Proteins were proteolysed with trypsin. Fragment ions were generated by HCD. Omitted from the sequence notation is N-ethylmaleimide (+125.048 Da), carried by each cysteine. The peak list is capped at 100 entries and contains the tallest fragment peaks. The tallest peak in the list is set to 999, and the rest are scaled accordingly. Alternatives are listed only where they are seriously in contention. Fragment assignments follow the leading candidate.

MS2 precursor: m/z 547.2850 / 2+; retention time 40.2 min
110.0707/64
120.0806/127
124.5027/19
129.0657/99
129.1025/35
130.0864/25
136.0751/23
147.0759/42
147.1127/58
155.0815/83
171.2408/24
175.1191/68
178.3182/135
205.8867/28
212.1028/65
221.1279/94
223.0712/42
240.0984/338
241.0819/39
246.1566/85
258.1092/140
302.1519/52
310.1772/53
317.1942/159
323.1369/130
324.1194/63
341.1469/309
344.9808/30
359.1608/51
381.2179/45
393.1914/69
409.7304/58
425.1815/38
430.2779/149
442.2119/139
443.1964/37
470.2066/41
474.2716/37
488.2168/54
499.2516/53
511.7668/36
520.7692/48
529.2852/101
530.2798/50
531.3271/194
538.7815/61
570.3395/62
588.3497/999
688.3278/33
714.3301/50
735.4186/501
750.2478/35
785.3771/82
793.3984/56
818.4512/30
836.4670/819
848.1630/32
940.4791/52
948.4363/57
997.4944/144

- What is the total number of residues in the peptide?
  It has 10 residues.

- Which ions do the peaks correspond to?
  y1+ = 175.1191 | y2+ = 246.1566 | y3+ = 317.1942 | y4+ = 430.2779 | y5+ = 531.3271 | y6+ = 588.3497 | y7+ = 735.4186 | y8+ = 836.4670 | b2+ = 258.1092 | b3+ = 359.1608 | y6-H2O+ = 570.3395 | y8-H2O+ = 818.4512 | y8-H2O++ = 409.7304 | b2-H2O+ = 240.0984 | b2-NH3+ = 241.0819 | b3-H2O+ = 341.1469 | b4-H2O+ = 488.2168 | imm. F = 120.0806

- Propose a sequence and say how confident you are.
  EQTFGTLAAR
Match confidence: firm, 99%